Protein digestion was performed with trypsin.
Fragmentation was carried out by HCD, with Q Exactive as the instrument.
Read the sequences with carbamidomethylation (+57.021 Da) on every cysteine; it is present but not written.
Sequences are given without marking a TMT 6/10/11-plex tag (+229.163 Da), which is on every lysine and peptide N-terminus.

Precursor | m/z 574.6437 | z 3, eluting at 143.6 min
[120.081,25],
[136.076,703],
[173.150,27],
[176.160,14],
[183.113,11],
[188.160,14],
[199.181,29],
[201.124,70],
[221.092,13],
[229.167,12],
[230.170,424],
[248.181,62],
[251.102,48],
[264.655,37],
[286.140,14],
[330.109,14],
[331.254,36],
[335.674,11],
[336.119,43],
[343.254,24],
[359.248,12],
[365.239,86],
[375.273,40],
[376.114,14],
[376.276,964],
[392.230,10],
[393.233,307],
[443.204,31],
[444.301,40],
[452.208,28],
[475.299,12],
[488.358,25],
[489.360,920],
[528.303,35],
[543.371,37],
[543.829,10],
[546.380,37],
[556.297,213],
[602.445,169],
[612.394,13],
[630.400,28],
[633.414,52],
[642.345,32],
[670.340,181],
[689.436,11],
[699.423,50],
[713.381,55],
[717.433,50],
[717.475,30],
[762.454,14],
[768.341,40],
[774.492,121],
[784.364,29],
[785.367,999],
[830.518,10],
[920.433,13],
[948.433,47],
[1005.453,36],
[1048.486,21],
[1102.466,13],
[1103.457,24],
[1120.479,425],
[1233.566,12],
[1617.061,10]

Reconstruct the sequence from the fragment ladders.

With m/z 574.6437 and charge 3+, the precursor has a neutral mass of 1720.909 Da.

Reading the y ions from the C-terminus, with water plus a proton (19.018) as the start:
y1 376.276: +357.258 = K(+229.16)
y2 489.360: +113.084 = L/I
y3 602.445: +113.085 = L/I
y4 717.475: +115.030 = D
y5 774.492: +57.017 = G
End of the y ladder to MH+: 947.42 = unidentified residues

b-ion series, N-terminus onward, starting at 1.007 (a proton):
b1 393.233: +392.226 = Y with the terminal +229.16
b2 556.297: +163.064 = Y
b3 670.340: +114.043 = N
b4 785.367: +115.027 = D
b5 948.433: +163.066 = Y
b6 1005.453: +57.020 = G
b7 1120.479: +115.026 = D
b8 1233.566: +113.087 = L/I
Gap from the last b ion to MH+ - H2O: 470.34 = possibly K(+229.16) + L/I (order not shown)

The sequence assigned to this spectrum is YYNDYGDIIK, and its computed mass is 1720.908 Da. These steps cannot tell L from I.

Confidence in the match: confident
Marked peaks:
376.28 → y1
489.36 → y2
602.45 → y3
717.48 → y4
774.49 → y5
393.23 → b1
556.30 → b2
670.34 → b3
785.37 → b4
948.43 → b5
1005.45 → b6
1120.48 → b7
1233.57 → b8
359.25 → y1-NH3
768.34 → b4-NH3
1102.47 → b7-H2O
1103.46 → b7-NH3
365.24 → a1
528.30 → a2
642.35 → a3
920.43 → a5
221.09 → int. YG
286.14 → int. GDI
336.12 → int. DYG
136.08 → Imm-Y
230.17 → cleaved tag